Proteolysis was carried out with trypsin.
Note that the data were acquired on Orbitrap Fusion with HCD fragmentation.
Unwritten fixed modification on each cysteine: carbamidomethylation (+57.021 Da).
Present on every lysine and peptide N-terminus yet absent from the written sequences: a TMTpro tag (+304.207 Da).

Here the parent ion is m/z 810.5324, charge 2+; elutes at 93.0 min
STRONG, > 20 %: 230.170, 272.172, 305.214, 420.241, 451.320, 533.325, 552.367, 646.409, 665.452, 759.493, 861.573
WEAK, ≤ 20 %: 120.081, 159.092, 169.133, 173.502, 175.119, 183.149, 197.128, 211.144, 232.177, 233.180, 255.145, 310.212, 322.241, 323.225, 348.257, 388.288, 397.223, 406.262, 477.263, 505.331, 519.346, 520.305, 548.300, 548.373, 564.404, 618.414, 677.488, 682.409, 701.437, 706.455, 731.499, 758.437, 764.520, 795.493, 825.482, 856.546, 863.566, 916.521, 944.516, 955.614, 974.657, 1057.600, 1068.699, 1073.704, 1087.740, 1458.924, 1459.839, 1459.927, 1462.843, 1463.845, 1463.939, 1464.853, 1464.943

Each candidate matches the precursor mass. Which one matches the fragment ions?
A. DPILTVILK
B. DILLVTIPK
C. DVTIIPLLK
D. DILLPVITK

D, namely DILLPVITK. The matched b and y ions number 4 for A, 9 for B, 4 for C and 14 for D.

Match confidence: almost certain, 99%
Interpreted peaks: 169.133 (internal-PV-CO); 183.149 (internal-LP-CO); 197.128 (internal-PV); 211.144 (internal-LP); 305.214 (whole tag); 310.212 (internal-LPV); 420.241 (b1); 451.320 (y1); 505.331 (a2); 533.325 (b2); 552.367 (y2); 618.414 (a3); 646.409 (b3); 665.452 (y3); 731.499 (a4); 759.493 (b4); 764.520 (y4); 856.546 (b5); 861.573 (y5); 955.614 (b6); 974.657 (y6); 1068.699 (b7); 1087.740 (y7)